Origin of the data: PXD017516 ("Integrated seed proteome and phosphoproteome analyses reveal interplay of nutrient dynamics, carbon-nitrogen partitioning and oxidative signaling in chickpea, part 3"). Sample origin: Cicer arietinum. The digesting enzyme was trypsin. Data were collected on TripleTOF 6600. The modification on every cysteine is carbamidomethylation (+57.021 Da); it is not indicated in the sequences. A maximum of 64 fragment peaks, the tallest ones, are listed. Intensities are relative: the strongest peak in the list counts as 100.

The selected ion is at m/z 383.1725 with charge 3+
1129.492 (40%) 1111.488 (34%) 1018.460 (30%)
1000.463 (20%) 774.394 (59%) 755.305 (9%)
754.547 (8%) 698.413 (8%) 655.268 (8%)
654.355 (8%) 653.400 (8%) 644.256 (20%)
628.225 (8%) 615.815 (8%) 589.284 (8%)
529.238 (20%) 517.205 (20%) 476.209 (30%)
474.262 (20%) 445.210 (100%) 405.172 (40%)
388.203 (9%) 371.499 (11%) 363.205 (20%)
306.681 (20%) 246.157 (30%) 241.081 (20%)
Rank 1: EEDYHLDAR
Assignment confidence: 95%
Next best: none
Modified residues: none | Elemental formula: C48H70N14O19 | Share of listed intensity explained: 48% | Bonds covered: 5 of 8 | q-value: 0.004 | Protein match: Puromycin-sensitive aminopeptidase (LOC101494387, A0A1S2YEN5) | Location: 167-175 | Species: Cicer arietinum | Observed mass: 1146.496 Da
Ions assigned:
1129.492 (40%) [none] 1111.488 (34%) [none] 1018.460 (30%) [y8]
1000.463 (20%) [y8-H2O] 774.394 (59%) [y6] 755.305 (9%) [none]
754.547 (8%) [none] 698.413 (8%) [none] 655.268 (8%) [none]
654.355 (8%) [none] 653.400 (8%) [none] 644.256 (20%) [none]
628.225 (8%) [none] 615.815 (8%) [none] 589.284 (8%) [none]
529.238 (20%) [int. DYHL] 517.205 (20%) [none] 476.209 (30%) [none]
474.262 (20%) [y4] 445.210 (100%) [y7++] 405.172 (40%) [none]
388.203 (9%) [none] 371.499 (11%) [none] 363.205 (20%) [none]
306.681 (20%) [none] 246.157 (30%) [y2] 241.081 (20%) [b2-H2O]